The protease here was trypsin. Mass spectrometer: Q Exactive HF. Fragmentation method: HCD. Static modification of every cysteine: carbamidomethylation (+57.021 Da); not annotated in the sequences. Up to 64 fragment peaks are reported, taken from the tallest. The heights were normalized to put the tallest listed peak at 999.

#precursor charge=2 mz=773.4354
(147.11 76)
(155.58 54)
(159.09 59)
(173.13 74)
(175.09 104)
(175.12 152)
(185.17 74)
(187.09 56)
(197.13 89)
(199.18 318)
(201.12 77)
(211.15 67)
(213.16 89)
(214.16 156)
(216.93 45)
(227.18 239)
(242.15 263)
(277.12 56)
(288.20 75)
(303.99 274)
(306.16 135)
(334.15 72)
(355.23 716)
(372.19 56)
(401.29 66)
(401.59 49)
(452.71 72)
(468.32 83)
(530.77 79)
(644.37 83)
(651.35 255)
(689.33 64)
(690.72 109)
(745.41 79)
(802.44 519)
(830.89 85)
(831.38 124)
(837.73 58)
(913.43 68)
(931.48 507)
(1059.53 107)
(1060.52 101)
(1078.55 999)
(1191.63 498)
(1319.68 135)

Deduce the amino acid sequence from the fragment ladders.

Given a precursor m/z of 773.4354 and a charge of 2+, the neutral mass equals 1544.856 Da.

The y series goes from the C-terminus, and its starting value is water plus a proton (19.018):
y1 175.12: +156.10 = R
y2 288.20: +113.08 = L/I
y3 401.29: +113.09 = L/I
y5 644.37: +243.08 = possibly D + Q, or E + N
y6 745.41: +101.04 = T
y7 802.44: +57.03 = G
y8 931.48: +129.04 = E
y9 1078.55: +147.07 = F
y10 1191.63: +113.08 = L/I
Final y -> MH+: 354.23 = a stretch of undetermined residues

In the b series, reading runs from the N-terminus and begins at a proton (1.007):
b2 227.18: +226.17 = a gap consistent with L/I + L/I
b3 355.23: +128.05 = Q
b4 468.32: +113.09 = L/I

What the steps support is (226.17 Da)QLFEGT(243.08 Da)LLR; they leave the rest open. Any L could be I.

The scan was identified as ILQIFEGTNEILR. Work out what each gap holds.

IL weighs 226.168, for the gap of 226.17.
NE weighs 243.086, for the gap of 243.08.
The whole peptide comes to 1544.856 Da, against 1544.856 measured.

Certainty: 99%
Labelled peaks: y(9) = 1078.55; b(3) = 355.23; y(7) = 802.44; y(8) = 931.48; y(10) = 1191.63; a(2) = 199.18; internal LQ = 242.15; y(11)-H2O²⁺ = 651.35; b(2) = 227.18; internal LQ-CO = 214.16; y(1) = 175.12; y(5) = 644.37; b(4) = 468.32; y(9)-H2O²⁺ = 530.77; y(6) = 745.41; y(2) = 288.20; y(3) = 401.29; internal FE = 277.12